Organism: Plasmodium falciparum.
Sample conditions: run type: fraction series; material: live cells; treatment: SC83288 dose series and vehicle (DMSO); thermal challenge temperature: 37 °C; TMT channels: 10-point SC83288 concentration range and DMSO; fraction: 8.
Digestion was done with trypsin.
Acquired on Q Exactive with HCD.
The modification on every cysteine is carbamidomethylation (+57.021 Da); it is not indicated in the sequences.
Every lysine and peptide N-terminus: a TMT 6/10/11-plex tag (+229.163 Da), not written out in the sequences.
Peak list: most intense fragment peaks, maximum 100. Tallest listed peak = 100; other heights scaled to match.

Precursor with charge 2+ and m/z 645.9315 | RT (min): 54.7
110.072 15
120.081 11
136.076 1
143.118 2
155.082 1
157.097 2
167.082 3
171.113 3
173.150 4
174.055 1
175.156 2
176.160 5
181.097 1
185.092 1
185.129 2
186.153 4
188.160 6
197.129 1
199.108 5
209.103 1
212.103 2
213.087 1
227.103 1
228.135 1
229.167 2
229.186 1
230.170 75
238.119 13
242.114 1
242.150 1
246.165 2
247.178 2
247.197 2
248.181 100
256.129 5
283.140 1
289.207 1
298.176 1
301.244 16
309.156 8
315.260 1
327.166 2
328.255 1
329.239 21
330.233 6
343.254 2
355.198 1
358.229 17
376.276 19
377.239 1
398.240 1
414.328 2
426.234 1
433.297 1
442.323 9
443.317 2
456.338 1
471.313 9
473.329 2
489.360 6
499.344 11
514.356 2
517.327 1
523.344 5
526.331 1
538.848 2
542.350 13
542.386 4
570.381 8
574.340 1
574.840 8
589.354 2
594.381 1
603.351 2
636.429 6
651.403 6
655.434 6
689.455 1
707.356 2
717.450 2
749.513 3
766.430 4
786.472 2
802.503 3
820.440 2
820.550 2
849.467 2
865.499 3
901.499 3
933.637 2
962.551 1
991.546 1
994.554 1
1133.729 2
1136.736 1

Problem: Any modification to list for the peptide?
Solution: No, none to report.

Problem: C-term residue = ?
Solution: The residue is lysine (K).

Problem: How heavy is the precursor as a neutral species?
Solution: Take the m/z, subtract 1.00728, multiply what remains by 2, and you get 1289.848 Da.

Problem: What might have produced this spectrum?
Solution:
#1 QLAIFLK | almost certain, 98%

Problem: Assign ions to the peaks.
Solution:
ion	m/z
y1	376.28
y2	489.36
y3	636.43
y4	749.51
y5	820.55
y6	933.64
b1	358.23
b2	471.31
b3	542.35
b4	655.43
b5	802.50
a1	330.23
a2	443.32
a3	514.36
imm(F)	120.08
whole tag	230.17

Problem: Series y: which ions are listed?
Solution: y1, y2, y3, y4, y5 and y6.